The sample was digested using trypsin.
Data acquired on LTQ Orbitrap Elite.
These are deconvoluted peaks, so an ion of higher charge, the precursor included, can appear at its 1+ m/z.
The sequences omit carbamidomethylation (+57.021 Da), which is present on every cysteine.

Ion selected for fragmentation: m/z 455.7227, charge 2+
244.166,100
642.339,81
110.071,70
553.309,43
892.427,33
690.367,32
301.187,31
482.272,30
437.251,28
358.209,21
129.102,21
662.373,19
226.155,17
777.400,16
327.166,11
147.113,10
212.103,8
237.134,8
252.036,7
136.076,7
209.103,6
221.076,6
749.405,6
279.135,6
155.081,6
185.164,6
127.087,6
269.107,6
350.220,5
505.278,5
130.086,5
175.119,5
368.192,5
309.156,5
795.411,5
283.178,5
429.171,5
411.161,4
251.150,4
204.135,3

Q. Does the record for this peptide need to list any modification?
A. No, none.

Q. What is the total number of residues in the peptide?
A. Residues: 8.

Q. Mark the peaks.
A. 221.076 y2 +SD, 429.171 y4 +AH, 482.272 b4, 553.309 b5 +A, 690.367 b6 +H, 777.400 b7 +S, 411.161 y4-H2O, 350.220 b3-NH3, 662.373 a6, 749.405 a7, 110.071 immonium H

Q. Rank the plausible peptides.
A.
1) RLPDAHSD 95%

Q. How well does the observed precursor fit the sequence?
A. The calculated value is m/z 455.7225, and the resulting error is +0.4 ppm.